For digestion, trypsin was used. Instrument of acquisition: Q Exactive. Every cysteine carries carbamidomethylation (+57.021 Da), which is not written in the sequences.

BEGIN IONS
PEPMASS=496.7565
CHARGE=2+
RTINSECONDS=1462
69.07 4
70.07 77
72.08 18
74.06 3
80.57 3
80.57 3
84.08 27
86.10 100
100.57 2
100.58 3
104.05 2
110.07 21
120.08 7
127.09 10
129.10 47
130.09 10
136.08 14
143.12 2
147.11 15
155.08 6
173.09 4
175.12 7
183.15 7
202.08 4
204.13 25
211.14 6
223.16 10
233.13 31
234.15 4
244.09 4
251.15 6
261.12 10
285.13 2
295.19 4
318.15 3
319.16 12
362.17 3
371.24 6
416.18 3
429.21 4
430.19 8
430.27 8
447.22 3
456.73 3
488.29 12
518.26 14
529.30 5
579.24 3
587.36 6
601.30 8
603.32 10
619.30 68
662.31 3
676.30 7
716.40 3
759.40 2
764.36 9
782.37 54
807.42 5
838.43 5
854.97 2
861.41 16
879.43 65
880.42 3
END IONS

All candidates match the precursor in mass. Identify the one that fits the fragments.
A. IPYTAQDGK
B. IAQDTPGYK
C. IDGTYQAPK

The answer is A.

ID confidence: almost certain, 99%
Ion assignments:
  147.11 y(1)+
  204.13 y(2)+
  319.16 y(3)+
  447.22 y(4)+
  518.26 y(5)+
  619.30 y(6)+
  782.37 y(7)+
  879.43 y(8)+
  211.14 b(2)+
  129.10 y(1)-H2O+
  130.09 y(1)-NH3+
  429.21 y(4)-H2O+
  430.19 y(4)-NH3+
  601.30 y(6)-H2O+
  764.36 y(7)-H2O+
  861.41 y(8)-H2O+
  183.15 a(2)+
  155.08 internal TA-H2O
  173.09 internal TA
  233.13 internal PY-CO
  244.09 internal QD
  261.12 internal PY
  362.17 internal PYT
  416.18 internal TAQD
  676.30 internal PYTAQD
  70.07 imm. P
  74.06 imm. T
  84.08 imm. K-NH3
  86.10 imm. L/I
  136.08 imm. Y